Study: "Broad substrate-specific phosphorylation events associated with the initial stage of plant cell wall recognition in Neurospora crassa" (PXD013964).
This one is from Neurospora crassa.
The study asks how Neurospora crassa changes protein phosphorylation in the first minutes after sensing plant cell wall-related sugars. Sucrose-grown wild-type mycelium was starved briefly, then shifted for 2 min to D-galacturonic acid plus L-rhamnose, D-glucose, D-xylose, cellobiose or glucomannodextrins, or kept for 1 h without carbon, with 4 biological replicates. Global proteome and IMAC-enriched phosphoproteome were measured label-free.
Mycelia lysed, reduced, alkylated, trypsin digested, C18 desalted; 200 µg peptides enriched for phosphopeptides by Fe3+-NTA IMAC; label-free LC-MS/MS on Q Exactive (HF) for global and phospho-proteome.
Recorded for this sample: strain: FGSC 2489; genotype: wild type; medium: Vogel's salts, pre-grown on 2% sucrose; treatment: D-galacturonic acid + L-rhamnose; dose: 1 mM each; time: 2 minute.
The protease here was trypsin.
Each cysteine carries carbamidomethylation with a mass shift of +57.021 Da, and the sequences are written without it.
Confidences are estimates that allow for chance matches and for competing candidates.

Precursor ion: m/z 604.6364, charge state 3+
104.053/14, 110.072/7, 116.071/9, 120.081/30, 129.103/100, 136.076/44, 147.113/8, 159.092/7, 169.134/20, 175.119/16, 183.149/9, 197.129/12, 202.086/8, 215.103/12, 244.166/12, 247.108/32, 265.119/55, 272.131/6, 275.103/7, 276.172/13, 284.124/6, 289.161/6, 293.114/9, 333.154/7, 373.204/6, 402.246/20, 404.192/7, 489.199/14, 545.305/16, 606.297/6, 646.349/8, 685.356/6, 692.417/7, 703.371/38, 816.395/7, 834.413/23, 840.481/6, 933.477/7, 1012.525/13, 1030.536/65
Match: EYVDFKPVMGTE[+14.0157]LNR (confidence 90%)
Modifications: methylation on E12 | Calculated monoisotopic mass: 1810.8924 Da | Error: -2.8 ppm | Bonds covered: 10 of 14 | Protein match: 4-amino-5-hydroxymethyl-2-methylpyrimidine phosphate synthase (nmt-1, A7UXC1) | Residues: 241-255 | Precursor neutral mass: 1810.887 Da | Order not fixed by the main ion series: E1-Y2, V3-K6
Marked peaks:
- imm. M, 104.053
- imm. F, 120.081
- imm. Y, 136.076
- int PV-CO, 169.134
- y1, 175.119
- int PV, 197.129
- int VD, 215.103
- a2, 265.119
- y2-NH3, 272.131
- b2-H2O, 275.103
- int FK, 276.172
- y2, 289.161
- b2, 293.114
- y3, 402.246
- b4-H2O, 489.199
- y4, 545.305
- y5, 646.349
- y6-H2O, 685.356
- y6, 703.371
- y7-H2O, 816.395
- y7, 834.413
- y8, 933.477
- y9-H2O, 1012.525
- y9, 1030.536